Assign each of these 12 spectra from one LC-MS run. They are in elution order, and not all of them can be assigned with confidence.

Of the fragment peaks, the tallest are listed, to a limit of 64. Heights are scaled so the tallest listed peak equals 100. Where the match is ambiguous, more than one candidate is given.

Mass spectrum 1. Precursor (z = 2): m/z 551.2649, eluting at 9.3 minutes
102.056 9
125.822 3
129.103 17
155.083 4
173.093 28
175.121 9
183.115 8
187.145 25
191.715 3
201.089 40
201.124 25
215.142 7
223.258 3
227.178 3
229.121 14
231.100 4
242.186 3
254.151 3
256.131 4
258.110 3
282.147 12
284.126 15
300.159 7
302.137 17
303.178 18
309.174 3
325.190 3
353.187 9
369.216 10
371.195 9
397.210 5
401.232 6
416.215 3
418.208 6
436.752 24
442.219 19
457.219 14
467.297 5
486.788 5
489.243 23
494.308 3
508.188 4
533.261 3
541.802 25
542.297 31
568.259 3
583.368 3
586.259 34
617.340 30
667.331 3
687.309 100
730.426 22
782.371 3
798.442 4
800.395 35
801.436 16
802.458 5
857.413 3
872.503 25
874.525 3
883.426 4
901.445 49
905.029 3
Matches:
- AETLTED[Dehydrated]GQR, probability 0.85
Modifications: dehydration on D7
Calculated monoisotopic mass: 1100.5098 Da
Bonds covered: 7 of 9
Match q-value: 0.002
Peaks accounted for: 687.309 y6+, 901.445 y8+, 201.089 b2+, 800.395 y7+, 586.259 y5+, 173.093 a2+, 187.145 int(TL-CO), 442.219 y8-H2O++, 303.178 y2+, 302.137 b3+, 284.126 b3-H2O+, 457.219 y4+, 175.121 y1+, 102.056 Imm-E, 215.142 int(TL), 397.210 b4-H2O+, 883.426 y8-H2O+, 231.100 int(ET)

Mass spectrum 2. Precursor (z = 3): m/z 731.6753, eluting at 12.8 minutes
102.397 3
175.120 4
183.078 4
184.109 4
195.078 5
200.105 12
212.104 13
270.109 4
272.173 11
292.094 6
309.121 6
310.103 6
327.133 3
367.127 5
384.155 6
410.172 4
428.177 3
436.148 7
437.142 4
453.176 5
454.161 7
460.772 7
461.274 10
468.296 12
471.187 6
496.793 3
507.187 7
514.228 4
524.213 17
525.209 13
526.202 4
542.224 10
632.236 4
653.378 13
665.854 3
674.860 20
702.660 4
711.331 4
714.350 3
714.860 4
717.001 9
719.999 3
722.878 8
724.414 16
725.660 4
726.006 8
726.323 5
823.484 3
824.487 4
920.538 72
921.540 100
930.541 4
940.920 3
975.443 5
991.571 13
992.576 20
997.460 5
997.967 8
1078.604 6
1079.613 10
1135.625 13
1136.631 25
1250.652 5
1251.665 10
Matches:
- AQIEETTSSYDKEKLQER, carrying a calcium ion in place of two protons (+37.947 Da) at an undetermined site, probability 0.40
Peaks accounted for: 200.105 b2+, 997.967 y16++ iso1, 997.460 y16++, 930.541 y7+, 175.120 y1+, 183.078 b2-NH3+, 940.920 y15++

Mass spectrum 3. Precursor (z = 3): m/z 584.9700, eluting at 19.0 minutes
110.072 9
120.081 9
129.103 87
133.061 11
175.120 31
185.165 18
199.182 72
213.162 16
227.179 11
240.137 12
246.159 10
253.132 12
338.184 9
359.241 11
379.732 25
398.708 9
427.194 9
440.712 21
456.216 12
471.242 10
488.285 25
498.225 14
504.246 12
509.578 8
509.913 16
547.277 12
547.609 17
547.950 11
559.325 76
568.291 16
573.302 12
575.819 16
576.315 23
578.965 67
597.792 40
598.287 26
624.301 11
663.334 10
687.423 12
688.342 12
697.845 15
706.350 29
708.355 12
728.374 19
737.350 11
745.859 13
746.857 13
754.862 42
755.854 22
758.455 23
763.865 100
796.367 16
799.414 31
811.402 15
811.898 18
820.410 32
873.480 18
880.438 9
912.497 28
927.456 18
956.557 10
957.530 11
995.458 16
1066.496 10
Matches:
- LIDSGKIDDAKAELAR and a potassium ion in place of a proton (+37.956 Da), position not fixed by the fragments, probability 0.90
Peaks accounted for: 763.865 y14++, 559.325 y5+, 199.182 a2+, 578.965 p-H2O+++, 754.862 y14-H2O++, 597.792 b11++, 820.410 y15++, 175.120 y1+, 706.350 y13++, 488.285 y4+, 379.732 y7++, 758.455 y7+, 440.712 b8++, 873.480 y8+, 811.898 y15-NH3++, 547.609 y15+++ iso1, 995.458 b9+, 697.845 b13++, 811.402 y15-H2O++, 498.225 b9++, 745.859 b14-NH3++, 547.277 y15+++, 687.423 y6+, 359.241 y3+, 624.301 b12-H2O++, 227.179 b2+, 471.242 y13+++, 1066.496 b10+, 246.159 y2+, 880.438 b8+, 509.578 y14+++

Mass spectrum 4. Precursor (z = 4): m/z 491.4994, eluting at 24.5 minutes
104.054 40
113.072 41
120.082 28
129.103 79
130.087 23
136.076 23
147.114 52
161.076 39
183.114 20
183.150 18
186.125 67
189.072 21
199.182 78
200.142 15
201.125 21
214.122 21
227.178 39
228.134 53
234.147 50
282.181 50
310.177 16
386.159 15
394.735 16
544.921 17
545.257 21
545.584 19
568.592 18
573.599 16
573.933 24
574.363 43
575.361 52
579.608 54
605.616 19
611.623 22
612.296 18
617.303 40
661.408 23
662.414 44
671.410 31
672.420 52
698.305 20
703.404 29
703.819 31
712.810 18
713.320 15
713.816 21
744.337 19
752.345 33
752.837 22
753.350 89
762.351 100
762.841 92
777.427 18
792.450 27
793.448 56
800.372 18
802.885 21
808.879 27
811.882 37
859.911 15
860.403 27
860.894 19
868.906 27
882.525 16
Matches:
- ILNVVGRPVDEMGPVDSK and a calcium ion in place of two protons (+37.947 Da), position not fixed by the fragments, probability 0.40
Peaks accounted for: 762.351 y14++, 753.350 y14-H2O++, 129.103 y1-H2O+, 199.182 a2+, 579.608 y16+++, 147.114 y1+, 234.147 y2+, 104.054 Imm-M, 617.303 y17+++, 227.178 b2+, 811.882 y15++, 703.819 y13-H2O++, 860.403 y16-NH3++, 868.906 y16++, 130.087 y1-NH3+, 802.885 y15-H2O++, 712.810 y13++, 386.159 y7++, 859.911 y16-H2O++

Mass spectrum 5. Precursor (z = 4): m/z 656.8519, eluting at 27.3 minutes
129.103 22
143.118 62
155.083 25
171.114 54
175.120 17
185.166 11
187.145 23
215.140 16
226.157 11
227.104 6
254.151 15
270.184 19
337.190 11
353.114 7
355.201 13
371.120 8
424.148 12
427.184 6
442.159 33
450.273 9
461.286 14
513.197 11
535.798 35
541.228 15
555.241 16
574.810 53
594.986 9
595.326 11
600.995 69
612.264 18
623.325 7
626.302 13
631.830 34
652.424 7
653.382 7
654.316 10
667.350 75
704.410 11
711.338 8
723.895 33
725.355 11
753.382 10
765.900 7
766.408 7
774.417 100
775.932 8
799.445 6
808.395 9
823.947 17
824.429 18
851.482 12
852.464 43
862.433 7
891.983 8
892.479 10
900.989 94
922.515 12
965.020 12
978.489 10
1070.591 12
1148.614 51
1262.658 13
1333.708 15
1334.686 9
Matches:
- AVVIDDT[Dehydrated]GAPGVTIANPEAFKDASKR, probability 0.35
- AVVID[Dehydrated]DTGAPGVTIANPEAFKDASKR, probability 0.25
- AVVIDD[Dehydrated]TGAPGVTIANPEAFKDASKR, probability 0.25
Peaks accounted for under the best match: 774.417 y14++, 900.989 y17++, 667.350 y12++, 600.995 y17+++, 143.118 a2+, 171.114 b2+, 574.810 y10++, 1148.614 y10+, 852.464 y16++, 631.830 y11++, 723.895 y13++, 155.083 int(PG), 187.145 int(TI-CO), 270.184 b3+, 823.947 y15++, 175.120 y1+, 215.140 int(TI), 254.151 int(PGV), 461.286 y4+, 355.201 int(PGVT), 1262.658 y11+, 922.515 y8+, 965.020 y19++, 851.482 y7+, 704.410 y6+, 753.382 b8+, 892.479 y17-NH3++, 978.489 b11+, 891.983 y17-H2O++, 371.120 int(DDT[Dehydrated]G), 623.325 y11-NH3++, 765.900 y14-NH3++, 427.184 int(IDDT[Dehydrated]), 227.104 int(PE)

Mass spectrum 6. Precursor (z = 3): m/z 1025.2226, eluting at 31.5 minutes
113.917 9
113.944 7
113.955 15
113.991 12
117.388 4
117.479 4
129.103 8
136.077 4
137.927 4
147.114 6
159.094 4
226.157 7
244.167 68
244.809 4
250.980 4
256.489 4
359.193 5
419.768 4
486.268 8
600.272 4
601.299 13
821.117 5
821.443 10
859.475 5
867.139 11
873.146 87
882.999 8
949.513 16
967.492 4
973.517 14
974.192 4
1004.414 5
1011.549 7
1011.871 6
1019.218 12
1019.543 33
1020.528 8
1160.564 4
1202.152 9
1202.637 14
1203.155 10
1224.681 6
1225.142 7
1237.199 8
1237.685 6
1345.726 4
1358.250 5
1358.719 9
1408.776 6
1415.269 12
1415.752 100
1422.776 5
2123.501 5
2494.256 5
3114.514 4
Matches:
- RLTDDIRGLVSAGPGLAAPEEVGATPAVDPK isolated at M+1, probability 0.60
Peaks accounted for: 244.167 y2+, 601.299 b5+, 1415.269 b29++, 1019.218 p-NH3+++, 129.103 y1-H2O+, 486.268 b4+, 226.157 y2-H2O+, 147.114 y1+, 359.193 y3+, 967.492 y21++

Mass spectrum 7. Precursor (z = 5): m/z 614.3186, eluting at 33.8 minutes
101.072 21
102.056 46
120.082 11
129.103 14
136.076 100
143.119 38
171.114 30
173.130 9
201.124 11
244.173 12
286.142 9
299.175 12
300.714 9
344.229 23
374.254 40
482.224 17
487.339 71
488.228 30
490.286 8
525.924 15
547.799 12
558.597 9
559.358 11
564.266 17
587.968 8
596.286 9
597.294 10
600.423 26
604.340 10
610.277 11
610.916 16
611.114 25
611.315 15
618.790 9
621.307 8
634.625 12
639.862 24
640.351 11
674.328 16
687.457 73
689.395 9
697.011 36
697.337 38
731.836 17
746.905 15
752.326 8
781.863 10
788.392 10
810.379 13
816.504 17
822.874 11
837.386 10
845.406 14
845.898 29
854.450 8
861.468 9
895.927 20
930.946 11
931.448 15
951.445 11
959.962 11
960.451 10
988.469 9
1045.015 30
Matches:
- AVQTGGPSGGALANKDLDVAIDYESLIARK plus a potassium ion in place of a proton (+37.956 Da), site not determined, probability 0.90
Peaks accounted for: 136.076 Imm-Y, 687.457 y6+, 487.339 y4+, 102.056 Imm-E, 374.254 y3+, 143.119 a2+, 1045.015 b22++, 171.114 b2+, 845.898 b18++, 600.423 y5+, 611.114 p-NH3^5 iso1, 639.862 y11++, 344.229 y6++, 101.072 Imm-Q, 816.504 y7+, 731.836 b16++, 610.916 p-NH3^5, 931.448 b20++ iso1, 746.905 y13++, 611.315 b7+, 129.103 y1-H2O+, 299.175 b3+, 244.173 y4++, 547.799 y9++, 930.946 b20++, 201.124 int(SL), 837.386 b18-NH3++, 788.392 b17++, 604.340 y10++, 300.714 y5++, 286.142 int(DVA), 173.130 int(SL-CO), 689.395 y12++, 490.286 y8++

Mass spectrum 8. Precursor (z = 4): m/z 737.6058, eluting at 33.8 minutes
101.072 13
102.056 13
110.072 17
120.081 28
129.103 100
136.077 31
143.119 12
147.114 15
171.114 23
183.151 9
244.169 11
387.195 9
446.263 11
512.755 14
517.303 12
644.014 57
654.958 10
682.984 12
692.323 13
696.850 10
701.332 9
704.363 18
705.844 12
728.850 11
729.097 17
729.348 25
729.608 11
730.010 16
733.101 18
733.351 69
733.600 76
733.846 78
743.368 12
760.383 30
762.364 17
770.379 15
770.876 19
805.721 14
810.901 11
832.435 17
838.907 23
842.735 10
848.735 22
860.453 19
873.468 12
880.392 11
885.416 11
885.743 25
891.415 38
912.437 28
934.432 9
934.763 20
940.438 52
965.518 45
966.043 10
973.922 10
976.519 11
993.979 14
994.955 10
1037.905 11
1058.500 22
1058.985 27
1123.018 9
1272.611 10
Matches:
- KFEEGLQEYFHNAKSDILNEIQEK and a calcium ion in place of two protons (+37.947 Da), position not fixed by the fragments, probability 0.90
Peaks accounted for: 129.103 y1-H2O+, 733.846 p-NH3++++ iso2, 733.600 p-NH3++++ iso1, 733.351 p-NH3++++, 940.438 y23+++, 891.415 b22+++, 136.077 Imm-Y, 760.383 y6+, 912.437 y15++, 120.081 Imm-F, 171.114 int(GL), 838.907 y14++, 1058.500 y17++, 848.735 b21+++, 934.763 b23+++ iso1, 770.876 y13++ iso1, 733.101 p-H2O++++, 704.363 b6+, 110.072 Imm-H, 832.435 b7+, 730.010 b18+++, 147.114 y1+, 770.379 y13++, 993.979 y16++, 101.072 Imm-Q, 692.323 b17+++, 102.056 Imm-E, 873.468 y7+, 517.303 y4+, 743.368 y6-NH3+, 143.119 int(GL-CO), 1272.611 b21++, 387.195 b3-H2O+, 934.432 b23+++

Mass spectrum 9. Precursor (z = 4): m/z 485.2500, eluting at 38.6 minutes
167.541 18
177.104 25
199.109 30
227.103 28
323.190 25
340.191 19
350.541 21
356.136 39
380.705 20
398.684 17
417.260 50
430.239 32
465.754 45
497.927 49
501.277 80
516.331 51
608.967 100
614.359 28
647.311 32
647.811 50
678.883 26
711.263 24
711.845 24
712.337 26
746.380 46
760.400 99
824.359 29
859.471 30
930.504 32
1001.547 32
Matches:
- IGFEPELLAAVDEVNKR with a calcium ion in place of two protons (+37.947 Da) (unlocalised), probability 0.90
Peaks accounted for: 608.967 y16+++, 760.400 y6+, 501.277 y9++, 516.331 y4+, 417.260 y3+, 497.927 y13+++, 746.380 y13++, 465.754 y8++, 430.239 y7++, 930.504 y8+, 1001.547 y9+, 859.471 y7+, 199.109 int(EP-CO), 824.359 b7+, 614.359 y11++, 227.103 int(EP), 323.190 y5++, 711.263 b6+, 380.705 y6++

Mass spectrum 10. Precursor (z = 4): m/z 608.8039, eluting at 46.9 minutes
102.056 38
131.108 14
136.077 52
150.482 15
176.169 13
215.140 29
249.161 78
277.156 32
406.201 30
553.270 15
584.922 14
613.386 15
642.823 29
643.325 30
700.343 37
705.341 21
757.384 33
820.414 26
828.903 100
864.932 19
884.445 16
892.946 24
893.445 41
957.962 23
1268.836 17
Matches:
- YIELEGAGSIDSIKETLLSQLD with a calcium ion in place of two protons (+37.947 Da); the site is not settled, probability 0.40
Peaks accounted for: 828.903 y15++, 249.161 a2+, 136.077 Imm-Y, 893.445 y17++ iso1, 102.056 Imm-E, 700.343 y12++, 277.156 b2+, 643.325 y11++ iso1, 406.201 b3+, 215.140 int(TL), 642.823 y11++, 892.946 y17++, 705.341 b6+

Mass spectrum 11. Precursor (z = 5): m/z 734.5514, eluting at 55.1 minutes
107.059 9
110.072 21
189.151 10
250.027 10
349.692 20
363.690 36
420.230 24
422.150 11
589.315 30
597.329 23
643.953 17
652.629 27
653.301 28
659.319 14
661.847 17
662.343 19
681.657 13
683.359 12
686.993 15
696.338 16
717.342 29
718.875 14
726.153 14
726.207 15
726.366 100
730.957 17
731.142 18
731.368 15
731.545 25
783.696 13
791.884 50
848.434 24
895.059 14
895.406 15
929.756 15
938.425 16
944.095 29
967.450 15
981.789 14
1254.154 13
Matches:
- RLGFDHIFDTDFAADLTIMEEGSEFLDRLTR, carrying a calcium ion in place of two protons (+37.947 Da) at an undetermined site, probability 0.40
Peaks accounted for: 726.366 b6+, 791.884 y13++, 363.690 b6++, 589.315 b5+, 944.095 y24+++, 717.342 y12-H2O++, 848.434 y14++, 420.230 b7++, 597.329 y10++, 110.072 Imm-H, 662.343 y11++ iso1, 731.142 p-NH3^5, 661.847 y11++, 730.957 p-H2O^5, 696.338 b18+++, 895.059 y23+++, 659.319 b11++, 981.789 y25+++

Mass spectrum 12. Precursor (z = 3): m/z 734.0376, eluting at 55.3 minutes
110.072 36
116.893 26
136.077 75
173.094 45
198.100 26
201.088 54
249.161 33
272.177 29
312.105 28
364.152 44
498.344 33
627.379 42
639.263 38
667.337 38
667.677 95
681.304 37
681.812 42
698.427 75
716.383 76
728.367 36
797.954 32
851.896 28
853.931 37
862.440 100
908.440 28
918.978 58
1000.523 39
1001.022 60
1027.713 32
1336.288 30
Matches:
- AEYIYEPSVEGLLAELLPR, carrying a calcium ion in place of two protons (+37.947 Da) at an undetermined site, probability 0.40
Peaks accounted for: 862.440 y15++, 716.383 y13++, 136.077 Imm-Y, 698.427 y6+, 1001.022 y17++ iso1, 918.978 y16++, 201.088 b2+, 173.094 a2+, 364.152 b3+, 627.379 y5+, 1000.523 y17++, 853.931 y15-NH3++, 728.367 p-NH3+++, 498.344 y4+, 272.177 y2+

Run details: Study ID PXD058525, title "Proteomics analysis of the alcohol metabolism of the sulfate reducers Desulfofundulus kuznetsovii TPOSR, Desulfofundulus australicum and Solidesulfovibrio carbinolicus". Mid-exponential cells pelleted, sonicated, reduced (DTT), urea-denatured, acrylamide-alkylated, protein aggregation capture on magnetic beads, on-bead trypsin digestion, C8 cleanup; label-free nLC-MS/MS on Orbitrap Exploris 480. The digestion used trypsin. Instrument = Orbitrap Exploris 480; fragmentation = HCD.